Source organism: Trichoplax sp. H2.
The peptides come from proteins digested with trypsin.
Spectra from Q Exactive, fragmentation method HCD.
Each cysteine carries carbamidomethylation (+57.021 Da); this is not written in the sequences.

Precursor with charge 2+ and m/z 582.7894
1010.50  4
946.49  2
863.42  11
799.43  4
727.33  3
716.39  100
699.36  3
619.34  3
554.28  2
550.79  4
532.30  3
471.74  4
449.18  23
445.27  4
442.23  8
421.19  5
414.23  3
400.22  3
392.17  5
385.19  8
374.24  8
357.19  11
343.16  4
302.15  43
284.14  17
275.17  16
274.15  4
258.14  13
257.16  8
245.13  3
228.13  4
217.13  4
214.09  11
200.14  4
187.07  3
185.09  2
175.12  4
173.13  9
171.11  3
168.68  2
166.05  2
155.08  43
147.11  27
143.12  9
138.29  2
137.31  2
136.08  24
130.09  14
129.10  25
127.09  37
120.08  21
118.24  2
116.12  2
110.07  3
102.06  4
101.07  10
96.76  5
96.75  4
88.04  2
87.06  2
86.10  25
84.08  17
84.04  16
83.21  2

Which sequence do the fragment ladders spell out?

Charge 2+ and m/z 582.7894 put the neutral mass of the precursor at 1163.564 Da.

From a start of water plus a proton (19.018), the y ions read from the C-terminal end:
y1 147.11: +128.09 = K
y2 275.17: +128.06 = Q
y3 374.24: +99.07 = V
y4 445.27: +71.03 = A
y5 532.30: +87.03 = S
y6 619.34: +87.04 = S
y7 716.39: +97.05 = P
y8 863.42: +147.03 = M(+15.99)
y9 1010.50: +147.08 = F
Delta mass, final y ion to intact peptide (MH+): 154.07 = possibly G + P (order not shown)

The b-ion series, read from the N-terminus, with a start of 1.007 (one proton):
b2 155.08: +154.07 = possibly G + P (order not shown)
b3 302.15: +147.07 = F
b4 449.18: +147.03 = M(+15.99)

Result: (154.07 Da)FM[Oxidation]PSSAVQK, incomplete where a mass is shown.

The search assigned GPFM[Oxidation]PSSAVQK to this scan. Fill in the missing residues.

GP accounts for the 154.07 gap (calc. 154.074).
Whole peptide: calculated 1163.564 Da, measured 1163.564.

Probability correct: 99%
Fragment matches:
m/z 84.04: Q-17 immonium
m/z 84.08: K-17 immonium
m/z 101.07: Q immonium
m/z 120.08: F immonium
m/z 127.09: a2
m/z 129.10: y1-18
m/z 130.09: y1-17
m/z 143.12: int AV-28
m/z 147.11: y1
m/z 155.08: b2
m/z 171.11: int AV
m/z 185.09: int PS
m/z 200.14: int VQ-28
m/z 217.13: int PF-28
m/z 228.13: int VQ
m/z 245.13: int PF
m/z 257.16: y2-18
m/z 258.14: y2-17
m/z 274.15: a3
m/z 275.17: y2
m/z 284.14: b3-18
m/z 302.15: b3
m/z 343.16: int PSSA
m/z 374.24: y3
m/z 385.19: b4-64
m/z 392.17: int PFM[Oxidation]
m/z 421.19: a4
m/z 442.23: int PSSAV
m/z 445.27: y4
m/z 449.18: b4
m/z 532.30: y5
m/z 550.79: p-64^2+
m/z 554.28: y10^2+
m/z 619.34: y6
m/z 699.36: y7-17
m/z 716.39: y7
m/z 799.43: y8-64
m/z 863.42: y8
m/z 946.49: y9-64
m/z 1010.50: y9